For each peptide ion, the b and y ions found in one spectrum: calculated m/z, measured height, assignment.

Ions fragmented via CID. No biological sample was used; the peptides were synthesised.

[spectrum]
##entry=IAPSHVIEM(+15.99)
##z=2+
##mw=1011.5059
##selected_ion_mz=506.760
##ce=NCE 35
      M/Z     Abund     label
  166.053         5        y1
  185.128         8        b2
  253.640         1      b5++
  282.181         1        b3
  295.096        11        y2
  359.716         1      b7++
  366.173         1      y6++
  369.213         1        b4
  408.180         4        y3
  414.700       100      y7++
  424.237         1      b8++
  450.218         4      y8++
  507.248         1        y4
  605.341         3        b6
  644.307         1        y5
  718.425        20        b7
  731.339         1        y6
  828.392        31        y7
  847.467        11        b8
  899.429         1        y8

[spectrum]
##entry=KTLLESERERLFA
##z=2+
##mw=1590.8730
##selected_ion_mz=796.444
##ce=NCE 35
      M/Z     Abund     label
  230.150         1        b2
  237.123         2        y2
  336.700         1      b6++
  343.234         3        b3
  350.207         2        y3
  396.230         4      y6++
  401.221         1      b7++
  456.318         6        b4
  479.272         1      b8++
  504.267        18      y8++
  506.309        61        y4
  568.788         7      y9++
  585.361        16        b5
  621.844        74     b10++
  625.330        11     y10++
  635.351        26        y5
  672.393         6        b6
  678.386        22     b11++
  681.872        27     y11++
  732.396        48     y12++
  751.920       100     b12++
  791.452         3        y6
  801.435         6        b7
  920.495         5        y7
  957.536        16        b8
 1007.527        39        y8
 1086.579        43        b9
 1136.569         6        y9
 1242.680         2       b10
 1249.654         4       y10
 1355.764         1       b11
 1362.738         4       y11
 1463.785         1       y12
 1502.833         1       b12

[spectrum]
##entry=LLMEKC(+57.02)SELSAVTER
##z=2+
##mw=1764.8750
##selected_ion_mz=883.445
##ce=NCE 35
      M/Z     Abund     label
  304.162         1        y2
  358.216         3        b3
  388.219         2      y7++
  405.209        17        y3
  452.740         1      y8++
  487.258        10        b4
  496.233         1      b8++
  496.256         1      y9++
  504.278        10        y4
  575.315        14        y5
  576.272         4     y10++
  596.291         1     b10++
  615.353         5        b5
  631.810         2     b11++
  640.319        26     y11++
  662.347        35        y6
  681.344         1     b12++
  704.840        15     y12++
  731.868         1     b13++
  770.361        52     y13++
  775.384        45        b6
  775.431        45        y7
  796.389         1     b14++
  826.903        15     y14++
  862.416        10        b7
  904.473        16        y8
  991.459        63        b8
  991.505        63        y9
 1104.543        11        b9
 1151.536       100       y10
 1191.575         5       b10
 1262.612         5       b11
 1279.631        23       y11
 1361.680        10       b12
 1408.674        10       y12
 1462.728         1       b13
 1539.714         4       y13
 1591.771         3       b14
 1652.798         1       y14

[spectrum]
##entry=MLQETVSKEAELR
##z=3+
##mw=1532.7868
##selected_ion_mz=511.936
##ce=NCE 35
      M/Z     Abund     label
  175.119         1        y1
  209.126         1      y3++
  244.645         1      y4++
  245.132         9        b2
  288.203         6        y2
  309.166         1      y5++
  373.190         4        b3
  373.214         4      y6++
  416.730         3      y7++
  417.246         3        y3
  459.242         1      b8++
  466.264         2      y8++
  488.283         5        y4
  502.233         3        b4
  516.788         1      y9++
  523.763         3      b9++
  559.282         3     b10++
  581.309        18     y10++
  603.281         1        b5
  617.325         4        y5
  623.803         1     b11++
  645.338       100     y11++
  680.345         1     b12++
  701.880        30     y12++
  702.349        30        b6
  745.420         1        y6
  789.381         1        b7
  832.452         1        y7
  917.476         1        b8
  931.521         1        y8
 1032.568         1        y9
 1046.519         1        b9
 1117.556         1       b10
 1161.611         1       y10
 1246.598         1       b11

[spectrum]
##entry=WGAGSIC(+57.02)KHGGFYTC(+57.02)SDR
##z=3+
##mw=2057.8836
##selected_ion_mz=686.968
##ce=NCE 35
      M/Z     Abund     label
  244.108        32        b2
  269.108         4      y4++
  290.146         3        y2
  315.145        12        b3
  372.167        12        b4
  377.178         5        y3
  401.163         9      y6++
  459.199        12        b5
  499.237        11      b9++
  503.208         5      y8++
  527.748        17     b10++
  531.719        10      y9++
  537.209        32        y4
  556.259        26     b11++
  572.283        12        b6
  600.249        35     y10++
  629.793        43     b12++
  638.256        63        y5
  664.296        35     y11++
  711.325        10     b13++
  732.313         5        b7
  744.311        33     y12++
  761.848         7     b14++
  800.853        24     y13++
  801.320        62        y6
  844.369        17     y14++
  860.408        14        b8
  872.880       100     y15++
  885.380         9     b16++
  908.399        66     y16++
  936.909        40     y17++
  942.893        76     b17++
  948.388        11        y7
  997.467         1        b9
 1005.409        21        y8
 1054.489         3       b10
 1062.431        43        y9
 1111.510         6       b11
 1199.490        14       y10
 1258.579         2       b12
 1327.585         1       y11
 1487.615         1       y12

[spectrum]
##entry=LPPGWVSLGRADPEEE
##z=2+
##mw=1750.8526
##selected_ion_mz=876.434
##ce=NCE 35
      M/Z     Abund     label
  277.103         1        y2
  308.197         1        b3
  365.218         1        b4
  406.146         1        y3
  503.198        29        y4
  508.238         1      y9++
  532.306         1     b10++
  551.298         5        b5
  567.825         1     b11++
  601.288         1     y11++
  618.225         3        y5
  625.338         1     b12++
  650.366        11        b6
  673.864         1     b13++
  689.262         1        y6
  694.328         1     y12++
  722.839         1     y13++
  737.398         2        b7
  738.386         8     b14++
  771.365        16     y14++
  802.907        15     b15++
  819.892       100     y15++
  845.364         4        y7
  850.482         7        b8
  902.385        12        y8
  907.504         2        b9
 1015.469         5        y9
 1063.605         5       b10
 1102.501        22       y10
 1134.642         6       b11
 1201.570        14       y11
 1249.669        49       b12
 1346.722         1       b13
 1387.649         2       y12
 1444.670         3       y13
 1475.764         2       b14
 1541.723        33       y14
 1638.776         1       y15

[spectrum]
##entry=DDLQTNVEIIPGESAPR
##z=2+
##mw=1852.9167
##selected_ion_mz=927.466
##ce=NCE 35
      M/Z     Abund     label
  272.172         1        y2
  343.209         1        y3
  344.145         1        b3
  413.725         1      y8++
  430.241         2        y4
  470.267         1      y9++
  472.204         1        b4
  534.788         1     y10++
  559.283         1        y5
  573.251         1        b5
  584.322         1     y11++
  616.305         1        y6
  641.344         1     y12++
  687.294         1        b6
  691.867         1     y13++
  713.358       100        y7
  755.897         1     y14++
  786.363         9        b7
  812.439         1     y15++
  826.442        29        y8
  869.952         1     y16++
  915.405         3        b8
  939.526         6        y9
 1028.490        17        b9
 1068.568        17       y10
 1141.573        50       b10
 1167.637         4       y11
 1238.626         1       b11
 1281.680         3       y12
 1295.648         1       b12
 1382.727         3       y13
 1424.690         2       b13
 1510.786         1       y14
 1511.722         1       b14
 1582.760         2       b15
 1679.812         1       b16

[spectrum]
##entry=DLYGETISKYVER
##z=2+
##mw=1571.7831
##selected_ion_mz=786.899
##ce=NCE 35
      M/Z     Abund     label
  229.118         1        b2
  304.162         6        y2
  391.214         1      y6++
  392.182         4        b3
  403.230        10        y3
  449.203         6        b4
  498.280        12      y8++
  504.256         1      b9++
  562.801         7      y9++
  566.293        35        y4
  578.246         6        b5
  591.312        40     y10++
  635.322         2     b11++
  672.843       100     y11++
  679.293         8        b6
  694.388        22        y5
  729.385        77     y12++
  781.420        57        y6
  792.377         2        b7
  879.409         3        b8
  894.504        37        y7
  995.552        66        y8
 1007.504         2        b9
 1124.595        14        y9
 1170.568         8       b10
 1181.616        48       y10
 1269.636         4       b11
 1344.679         8       y11
 1398.679         6       b12

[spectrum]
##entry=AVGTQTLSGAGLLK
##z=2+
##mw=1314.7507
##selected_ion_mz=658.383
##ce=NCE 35
      M/Z     Abund     label
  228.134         2        b3
  260.197         9        y2
  323.200         1      y7++
  329.182        10        b4
  373.281         5        y3
  430.266        25      y9++
  430.302        25        y4
  457.241        11        b5
  494.295         5     y10++
  501.340        14        y5
  544.819         8     y11++
  558.288        52        b6
  558.361        52        y6
  573.330        24     y12++
  622.864         8     y13++
  645.393       100        y7
  671.372         8        b7
  758.404        51        b8
  758.477        51        y8
  815.426         3        b9
  859.525        72        y9
  886.463        10       b10
  943.484         3       b11
  987.583        40       y10
 1056.568         8       b12
 1088.631         5       y11
 1145.652        41       y12
 1169.652        11       b13
 1244.721         1       y13

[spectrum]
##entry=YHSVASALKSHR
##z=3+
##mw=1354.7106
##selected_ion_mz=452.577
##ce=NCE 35
      M/Z     Abund     label
  151.068         1      b2++
  156.593         1      y2++
  175.119         6        y1
  194.584         1      b3++
  200.109         1      y3++
  244.119         1      b4++
  264.156         3      y4++
  301.130        47        b2
  312.178         2        y2
  320.698         2      y5++
  323.153         1      b6++
  356.217         1      y6++
  388.162         3        b3
  399.210        20        y3
  415.214         1      b8++
  435.251        13      y8++
  479.261         1      b9++
  484.785        14      y9++
  487.230         1        b4
  522.777         1     b10++
  527.305         9        y4
  528.301       100     y10++
  558.267         1        b5
  591.307         5     b11++
  596.831         9     y11++
  640.389         3        y5
  645.299         1        b6
  711.426         1        y6
  716.336         2        b7
  798.458         1        y7
  829.420         2        b8
  869.495         2        y8
  957.515         1        b9
  968.564         1        y9
 1044.547         1       b10
 1055.596         1       y10

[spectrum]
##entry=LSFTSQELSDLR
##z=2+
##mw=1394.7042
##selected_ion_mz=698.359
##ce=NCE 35
      M/Z     Abund     label
  201.123         1        b2
  288.203        47        y2
  348.192         2        b3
  403.230        26        y3
  449.239        14        b4
  474.243         3      y8++
  490.262        76        y4
  524.767         1      y9++
  536.271         4        b5
  598.301       100     y10++
  603.346        42        y5
  641.817        12     y11++
  664.330        14        b6
  732.389        44        y6
  793.373        14        b7
  860.447        44        y7
  906.457        29        b8
  947.479        69        y8
  993.489        10        b9
 1048.527        50        y9
 1108.516        35       b10
 1195.595        16       y10
 1221.600        12       b11
 1282.627         2       y11

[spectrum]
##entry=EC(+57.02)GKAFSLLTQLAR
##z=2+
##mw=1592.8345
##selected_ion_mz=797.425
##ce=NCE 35
      M/Z     Abund     label
  246.156         4        y2
  290.081         3        b2
  347.102         2        b3
  359.240         8        y3
  390.671         1      b7++
  407.761         1      y7++
  447.213         1      b8++
  451.277         1      y8++
  475.197         4        b4
  487.299        13        y4
  503.755         1      b9++
  546.234         9        b5
  554.279         1     b10++
  560.330         1     y10++
  588.346        45        y5
  618.308         1     b11++
  624.377        10     y11++
  693.302        13        b6
  701.430        41        y6
  710.369         2     b13++
  814.515        28        y7
  893.419         5        b8
  901.547        81        y8
 1006.503         8        b9
 1048.615        95        y9
 1107.550         4       b10
 1119.652       100       y10
 1235.609         3       b11
 1247.747         3       y11
 1304.769         9       y12
 1348.693         3       b12
 1419.730         5       b13
 1464.799         1       y13

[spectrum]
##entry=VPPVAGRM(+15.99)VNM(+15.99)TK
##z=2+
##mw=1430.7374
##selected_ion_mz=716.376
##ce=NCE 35
      M/Z     Abund     label
  248.160         3        y2
  294.181         5        b3
  339.208         1      b7++
  378.175         1      y6++
  393.250         4        b4
  395.196         4        y3
  412.726         1      b8++
  456.225         2      y7++
  462.260         1      b9++
  464.287         6        b5
  509.239         8        y4
  520.255         2      y9++
  521.308         2        b6
  592.799         4     b11++
  608.307         5        y5
  618.315        29     y11++
  643.323        20     b12++
  666.842       100     y12++
  677.409         9        b7
  755.343         3        y6
  824.445         3        b8
  911.444         2        y7
  923.513        11        b9
  968.465         9        y8
 1037.556         6       b10
 1039.502        10        y9
 1138.571         2       y10
 1184.591         4       b11
 1235.624        29       y11
 1285.639         5       b12
 1332.676         1       y12

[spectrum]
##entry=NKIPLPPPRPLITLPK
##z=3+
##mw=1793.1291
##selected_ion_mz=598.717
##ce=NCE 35
      M/Z     Abund     label
  179.128         1      y3++
  227.145         1      b4++
  243.145         6        b2
  244.166         2        y2
  286.194         1      y5++
  332.213         1      b6++
  356.229        13        b3
  357.250         3        y3
  391.263         1      y7++
  429.266         1      b8++
  453.282         1        b4
  458.297         1        y4
  507.316         2      b9++
  566.366         5        b5
  571.381         5        y5
  612.385         1     b11++
  614.892         7     y11++
  663.419         1        b6
  668.927         2     b12++
  671.434         1     y12++
  684.465         2        y6
  719.961       100     y13++
  775.993         3     b14++
  776.503        31     y14++
  781.518         2        y7
  824.519         1     b15++
  840.550         2     y15++
  857.524         1        b8
  937.619         1        y8
 1013.625         1        b9
 1034.672         1        y9
 1110.678         1       b10
 1131.725         1       y10
 1228.778         1       y11
 1341.862         1       y12
 1437.894         1       b13